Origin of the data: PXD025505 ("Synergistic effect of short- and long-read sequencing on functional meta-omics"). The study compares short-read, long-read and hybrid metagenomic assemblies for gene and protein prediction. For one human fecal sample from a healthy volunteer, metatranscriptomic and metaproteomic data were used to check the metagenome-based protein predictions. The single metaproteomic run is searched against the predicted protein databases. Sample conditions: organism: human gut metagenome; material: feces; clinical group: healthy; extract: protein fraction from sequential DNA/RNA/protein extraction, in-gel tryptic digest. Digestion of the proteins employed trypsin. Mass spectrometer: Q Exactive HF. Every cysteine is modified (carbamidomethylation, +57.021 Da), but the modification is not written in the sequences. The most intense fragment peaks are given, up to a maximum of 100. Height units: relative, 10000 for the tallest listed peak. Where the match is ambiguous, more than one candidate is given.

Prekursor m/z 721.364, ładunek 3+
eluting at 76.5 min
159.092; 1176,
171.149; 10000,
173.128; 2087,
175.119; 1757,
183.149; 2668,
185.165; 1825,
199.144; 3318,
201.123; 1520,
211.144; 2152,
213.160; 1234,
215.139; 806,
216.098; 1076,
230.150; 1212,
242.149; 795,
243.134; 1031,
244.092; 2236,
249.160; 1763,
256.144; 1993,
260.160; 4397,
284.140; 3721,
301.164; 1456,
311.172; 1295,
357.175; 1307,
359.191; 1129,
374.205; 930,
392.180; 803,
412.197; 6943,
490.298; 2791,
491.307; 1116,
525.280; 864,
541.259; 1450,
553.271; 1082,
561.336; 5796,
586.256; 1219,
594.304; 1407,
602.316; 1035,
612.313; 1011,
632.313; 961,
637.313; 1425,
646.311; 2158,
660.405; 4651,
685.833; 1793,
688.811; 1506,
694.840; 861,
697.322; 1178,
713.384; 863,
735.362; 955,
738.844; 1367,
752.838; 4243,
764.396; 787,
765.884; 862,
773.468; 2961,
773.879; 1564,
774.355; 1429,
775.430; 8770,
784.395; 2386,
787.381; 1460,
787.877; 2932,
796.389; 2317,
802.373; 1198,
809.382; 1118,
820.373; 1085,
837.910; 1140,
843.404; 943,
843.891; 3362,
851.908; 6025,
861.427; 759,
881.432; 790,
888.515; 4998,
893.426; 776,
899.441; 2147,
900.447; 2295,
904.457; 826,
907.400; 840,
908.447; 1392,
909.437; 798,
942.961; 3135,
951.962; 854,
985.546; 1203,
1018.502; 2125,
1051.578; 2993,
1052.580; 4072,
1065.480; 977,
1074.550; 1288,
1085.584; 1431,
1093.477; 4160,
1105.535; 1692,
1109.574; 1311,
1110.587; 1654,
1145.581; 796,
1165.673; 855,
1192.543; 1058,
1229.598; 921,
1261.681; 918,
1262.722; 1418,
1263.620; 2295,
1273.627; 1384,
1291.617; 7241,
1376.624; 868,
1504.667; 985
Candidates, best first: {"VVGGEDARPHSWPWQISLQ": "99%"}
Calculated mass: 2161.0705 Da
Bond coverage: 10 of 18
Observed mass: 2161.070 Da
Cleavage: one end was not made by the enzyme
Assigned peaks:
  171.15 a2
  1291.62 b12
  412.20 internal PWQ
  851.91 b15^2
  260.16 y2
  199.14 b2
  942.96 b17-H2O^2
  787.88 b14^2
  784.40 b8
  1263.62 y10-H2O
  244.09 internal GGE
  646.31 b12^2
  899.44 b16-H2O^2
  1018.50 b10
  685.83 b13-H2O^2
  1105.54 b11
  908.45 b16^2
  159.09 Imm-W
  553.27 b11^2
  243.13 y2-NH3
  612.31 internal PWQIS
  632.31 y10-H2O^2
  525.28 internal PWQI
  694.84 b13^2
  951.96 b17^2
  242.15 y2-H2O